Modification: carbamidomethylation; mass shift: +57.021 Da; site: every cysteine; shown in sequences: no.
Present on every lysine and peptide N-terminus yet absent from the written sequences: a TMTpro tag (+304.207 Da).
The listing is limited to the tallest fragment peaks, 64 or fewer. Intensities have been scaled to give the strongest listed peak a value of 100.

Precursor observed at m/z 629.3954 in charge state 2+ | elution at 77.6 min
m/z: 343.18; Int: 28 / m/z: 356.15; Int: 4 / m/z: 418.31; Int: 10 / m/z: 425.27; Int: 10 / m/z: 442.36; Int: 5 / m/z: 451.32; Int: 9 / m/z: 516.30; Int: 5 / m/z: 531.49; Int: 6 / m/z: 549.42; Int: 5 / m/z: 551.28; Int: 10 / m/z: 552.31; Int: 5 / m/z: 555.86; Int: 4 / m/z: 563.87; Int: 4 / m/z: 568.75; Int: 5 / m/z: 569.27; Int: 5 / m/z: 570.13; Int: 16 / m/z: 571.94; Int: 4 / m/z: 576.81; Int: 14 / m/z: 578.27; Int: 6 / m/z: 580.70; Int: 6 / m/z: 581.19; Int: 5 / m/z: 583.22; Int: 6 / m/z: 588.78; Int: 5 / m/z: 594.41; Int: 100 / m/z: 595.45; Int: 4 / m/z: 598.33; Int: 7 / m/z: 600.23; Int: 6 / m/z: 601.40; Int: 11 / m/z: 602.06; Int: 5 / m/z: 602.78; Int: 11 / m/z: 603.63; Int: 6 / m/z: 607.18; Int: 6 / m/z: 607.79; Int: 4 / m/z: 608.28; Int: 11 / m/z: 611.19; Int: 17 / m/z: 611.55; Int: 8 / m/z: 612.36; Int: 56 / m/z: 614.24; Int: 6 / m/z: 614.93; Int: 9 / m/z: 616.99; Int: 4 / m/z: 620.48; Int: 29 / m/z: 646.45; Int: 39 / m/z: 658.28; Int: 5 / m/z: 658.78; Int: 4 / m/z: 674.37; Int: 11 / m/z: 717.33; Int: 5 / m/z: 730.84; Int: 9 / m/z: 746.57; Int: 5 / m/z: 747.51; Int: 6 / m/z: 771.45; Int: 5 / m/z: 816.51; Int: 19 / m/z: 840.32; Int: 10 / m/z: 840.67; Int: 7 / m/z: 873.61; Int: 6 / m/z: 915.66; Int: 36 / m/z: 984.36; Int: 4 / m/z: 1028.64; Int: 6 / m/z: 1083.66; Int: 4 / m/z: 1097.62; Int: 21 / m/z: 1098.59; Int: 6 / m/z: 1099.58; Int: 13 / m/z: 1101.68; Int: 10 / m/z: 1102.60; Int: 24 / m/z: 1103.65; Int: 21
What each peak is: y(4) (442.36), y(6) +AV (612.36), b(1) +I (418.31), b(2) +L (531.49), b(3) +D (646.45), b(5) +AV (816.51), b(8) +PAV (1083.66), y(4)-NH3 (425.27), prec-H2O++ (620.48)
Plausible peptides:
- ILDAVPAVR: very high
Modified residues: only the fixed ones; Error: -1.2 ppm; Matched intensity: 24%; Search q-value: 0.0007; Protein's organism: Streptomyces formicae; Measured neutral mass: 1256.776 Da

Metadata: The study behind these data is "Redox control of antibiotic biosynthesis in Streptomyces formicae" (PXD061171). Taxon: Streptomyces formicae. Conditions of this sample: material: whole-cell biomass; medium: SFM agar; time: 5 days growth. Digested with trypsin. The spectra come from Orbitrap Eclipse, and fragmentation was by CID. The fragment scans are low resolution (about ±0.5 m/z).